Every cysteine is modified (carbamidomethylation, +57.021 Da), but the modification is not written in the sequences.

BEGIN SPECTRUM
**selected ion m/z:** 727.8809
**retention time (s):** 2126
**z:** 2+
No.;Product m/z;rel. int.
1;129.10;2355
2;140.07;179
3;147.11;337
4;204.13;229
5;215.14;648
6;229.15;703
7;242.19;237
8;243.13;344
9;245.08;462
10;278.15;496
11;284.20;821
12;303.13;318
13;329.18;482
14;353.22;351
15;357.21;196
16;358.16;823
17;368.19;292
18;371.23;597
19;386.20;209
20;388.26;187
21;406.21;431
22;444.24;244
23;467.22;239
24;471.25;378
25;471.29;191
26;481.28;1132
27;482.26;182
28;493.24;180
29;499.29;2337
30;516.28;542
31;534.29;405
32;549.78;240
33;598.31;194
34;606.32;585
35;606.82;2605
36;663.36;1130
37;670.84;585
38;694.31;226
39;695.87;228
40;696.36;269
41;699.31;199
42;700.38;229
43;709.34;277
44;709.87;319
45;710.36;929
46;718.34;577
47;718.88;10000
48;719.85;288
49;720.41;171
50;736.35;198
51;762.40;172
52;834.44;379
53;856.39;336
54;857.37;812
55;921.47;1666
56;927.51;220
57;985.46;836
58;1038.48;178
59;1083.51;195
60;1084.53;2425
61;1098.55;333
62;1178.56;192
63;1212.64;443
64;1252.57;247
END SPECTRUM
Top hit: EIKYSDSLLQMK
Certainty: 0.99
Modified residues: none | Molecular formula: C64H107N15O21S | Monoisotopic mass: 1453.7487 Da | Intensity explained: 60% | Backbone bonds with an ion: 9 of 11 | Precursor neutral mass: 1453.747 Da
Fragment ions: y1-H2O 129.10, y1 147.11, a2 215.14, int. IK 242.19, b2 243.13, y2 278.15, b3-H2O 353.22, b3 371.23, y3 406.21, b4-H2O 516.28, b4 534.29, y10-NH3^2 598.31, y10^2 606.82, y11^2 663.36, b6-H2O 718.34, precursor-H2O^2 718.88, b6 736.35, y7 834.44, y8 921.47, y9 1084.53, y10 1212.64

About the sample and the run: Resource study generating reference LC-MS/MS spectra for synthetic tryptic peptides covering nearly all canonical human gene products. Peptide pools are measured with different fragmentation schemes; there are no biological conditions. The data were collected using HCD fragmentation. Material: synthetic peptides.